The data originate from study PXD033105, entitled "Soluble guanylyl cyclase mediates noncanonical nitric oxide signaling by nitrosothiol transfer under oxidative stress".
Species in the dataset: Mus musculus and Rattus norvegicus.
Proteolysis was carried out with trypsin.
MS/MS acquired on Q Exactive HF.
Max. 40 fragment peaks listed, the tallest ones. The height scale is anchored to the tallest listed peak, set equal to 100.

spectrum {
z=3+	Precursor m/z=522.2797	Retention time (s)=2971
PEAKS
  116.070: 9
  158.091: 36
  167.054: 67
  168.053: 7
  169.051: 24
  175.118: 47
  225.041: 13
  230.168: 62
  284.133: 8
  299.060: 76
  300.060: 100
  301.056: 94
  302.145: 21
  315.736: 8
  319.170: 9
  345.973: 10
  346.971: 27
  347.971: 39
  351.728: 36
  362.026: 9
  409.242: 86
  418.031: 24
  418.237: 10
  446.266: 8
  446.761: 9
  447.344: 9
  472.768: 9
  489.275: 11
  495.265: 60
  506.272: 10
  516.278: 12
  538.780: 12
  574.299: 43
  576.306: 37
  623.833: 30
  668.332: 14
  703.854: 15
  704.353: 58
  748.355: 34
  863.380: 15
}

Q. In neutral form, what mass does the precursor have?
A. By the relation M = (m/z − 1.00728) × 3, M is 1563.817 Da.

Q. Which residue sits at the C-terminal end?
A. R, arginine.

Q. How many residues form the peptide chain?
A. Its length is 11 residues.

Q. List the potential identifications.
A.
1. (+229.16)-K(+229.16)DDGDSAVGSR (almost certain)

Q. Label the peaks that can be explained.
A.
y1-17	158.091
y1	175.118
intact tag	230.168
y3-17	302.145
y3	319.170
b2^2	351.728
b3^2	409.242
y4	418.237
y5	489.275
b5^2	495.265
precursor-18^3	516.278
b6^2	538.780
b7^2	574.299
y6	576.306
b8^2	623.833
y8	748.355
y9	863.380

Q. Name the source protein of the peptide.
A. Enhancer of mRNA-decapping protein 4 (Edc4, Q3UJB9, Mus musculus), residues 932 to 942 (shared; other genes: 1).

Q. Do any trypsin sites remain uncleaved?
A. 1, after K1.

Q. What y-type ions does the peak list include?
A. y1, y3, y4, y5, y6, y8 and y9.